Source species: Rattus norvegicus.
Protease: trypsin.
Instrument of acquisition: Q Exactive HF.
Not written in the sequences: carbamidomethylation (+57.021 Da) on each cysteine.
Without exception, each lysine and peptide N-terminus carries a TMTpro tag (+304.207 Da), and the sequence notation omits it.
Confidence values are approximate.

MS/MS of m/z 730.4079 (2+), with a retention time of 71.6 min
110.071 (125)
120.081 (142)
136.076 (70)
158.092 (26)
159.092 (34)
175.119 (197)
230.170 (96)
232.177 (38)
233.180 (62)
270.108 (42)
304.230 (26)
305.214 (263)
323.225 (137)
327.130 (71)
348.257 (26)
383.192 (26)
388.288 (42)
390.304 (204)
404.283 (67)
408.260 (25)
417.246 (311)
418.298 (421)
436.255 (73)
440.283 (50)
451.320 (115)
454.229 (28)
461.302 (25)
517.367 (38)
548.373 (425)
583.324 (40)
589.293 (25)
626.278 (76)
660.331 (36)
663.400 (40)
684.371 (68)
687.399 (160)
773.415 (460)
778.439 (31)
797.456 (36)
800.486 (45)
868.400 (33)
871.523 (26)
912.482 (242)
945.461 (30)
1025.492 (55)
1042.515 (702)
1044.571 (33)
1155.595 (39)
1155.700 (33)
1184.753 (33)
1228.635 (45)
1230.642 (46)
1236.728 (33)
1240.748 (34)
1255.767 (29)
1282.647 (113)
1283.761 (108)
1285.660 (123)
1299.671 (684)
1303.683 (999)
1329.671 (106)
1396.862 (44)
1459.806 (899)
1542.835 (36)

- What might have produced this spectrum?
  LPGDLAGDLER
Reliability: near certain
Also possible: -

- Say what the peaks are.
  m/z 158.092: y1-NH3
m/z 175.119: y1
m/z 270.108: internal-PGD
m/z 305.214: intact tag
m/z 383.192: internal-PGDL
m/z 390.304: a1
m/z 417.246: y3
m/z 418.298: b1
m/z 454.229: internal-PGDLA
m/z 589.293: y5
m/z 660.331: y6
m/z 687.399: b4
m/z 773.415: y7
m/z 800.486: b5
m/z 871.523: b6
m/z 945.461: y9
m/z 1025.492: y10-NH3
m/z 1042.515: y10
m/z 1459.806: precursor

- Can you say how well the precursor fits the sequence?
  By calculation the m/z is 730.4074, which means an error of +0.6 ppm.